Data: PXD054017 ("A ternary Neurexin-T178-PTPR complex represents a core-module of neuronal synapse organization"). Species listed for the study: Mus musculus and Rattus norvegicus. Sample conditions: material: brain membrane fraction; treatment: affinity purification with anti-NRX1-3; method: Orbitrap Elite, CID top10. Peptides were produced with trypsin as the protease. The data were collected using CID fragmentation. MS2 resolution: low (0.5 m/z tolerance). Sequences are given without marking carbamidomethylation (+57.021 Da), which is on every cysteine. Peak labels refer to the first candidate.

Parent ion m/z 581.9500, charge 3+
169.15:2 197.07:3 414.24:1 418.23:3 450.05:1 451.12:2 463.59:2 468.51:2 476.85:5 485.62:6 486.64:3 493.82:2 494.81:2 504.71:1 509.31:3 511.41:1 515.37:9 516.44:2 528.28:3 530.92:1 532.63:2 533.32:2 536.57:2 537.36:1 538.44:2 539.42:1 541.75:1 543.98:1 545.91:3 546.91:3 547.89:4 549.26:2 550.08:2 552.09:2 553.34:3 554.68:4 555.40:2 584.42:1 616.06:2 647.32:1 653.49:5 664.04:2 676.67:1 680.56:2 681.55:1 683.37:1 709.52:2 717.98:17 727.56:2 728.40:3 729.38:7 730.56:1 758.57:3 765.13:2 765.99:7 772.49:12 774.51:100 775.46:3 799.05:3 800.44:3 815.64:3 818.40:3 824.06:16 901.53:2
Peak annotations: b2 at 197.07, y3 at 418.23, y4-H2O at 515.37, y4-H2O isotope at 516.44, y4 at 533.32, b10++ at 549.26, y11++ at 653.49, y12++ at 717.98, b6 at 758.57, y13++ at 774.51, y7 at 818.40, y14++ at 824.06
Call: PVIERYPAGNNDNER
Confidence in the match: 0.99
Modifications: none
Chemical formula: C73H114N24O26
Explained intensity: 55%
Bonds covered: 9 of 14
Residues whose order the peaks leave open: R5-Y6, P7-A8, G9-N10, N13-R15